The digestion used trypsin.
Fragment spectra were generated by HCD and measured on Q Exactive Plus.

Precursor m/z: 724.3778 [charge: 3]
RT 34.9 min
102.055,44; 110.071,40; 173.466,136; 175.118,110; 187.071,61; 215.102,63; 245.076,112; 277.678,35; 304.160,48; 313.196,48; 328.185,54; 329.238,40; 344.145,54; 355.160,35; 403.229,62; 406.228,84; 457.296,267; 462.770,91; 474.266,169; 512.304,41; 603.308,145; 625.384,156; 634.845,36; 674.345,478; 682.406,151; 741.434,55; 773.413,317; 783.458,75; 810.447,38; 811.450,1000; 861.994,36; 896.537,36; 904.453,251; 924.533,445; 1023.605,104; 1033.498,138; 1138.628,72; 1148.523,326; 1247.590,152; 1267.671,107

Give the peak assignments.
175.118  y1
304.160  y2
403.229  y3
474.266  y4
603.308  y5
674.345  y6
773.413  y7
904.453  y8
1033.498  y9
1148.523  y10
1247.590  y11
329.238  b1
457.296  b2
625.384  b4
682.406  b5
811.450  b6
924.533  b7
1023.605  b8
1138.628  b9
1267.671  b10
783.458  a6
896.537  a7
187.071  GE internal
215.102  VD internal
245.076  DE internal
328.185  IVD internal
344.145  VDE internal
355.160  PAGE internal
102.055  imm E

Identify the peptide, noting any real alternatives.
(+229.16)-VQPAGEIVDEMVAEAVER [near certain]

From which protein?
2-nitropropane dioxygenase-like protein (CTHT_0066250, G0SGG5, Chaetomium thermophilum), residues 320 to 337.

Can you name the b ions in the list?
b1, b2, b4, b5, b6, b7, b8, b9 and b10.

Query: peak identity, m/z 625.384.
m/z 625.384 is labelled b4, which refers to the first 4 residues (VQPA), charge 1+.

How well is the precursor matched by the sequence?
The error is -1.2 ppm relative to the theoretical m/z of 724.3787.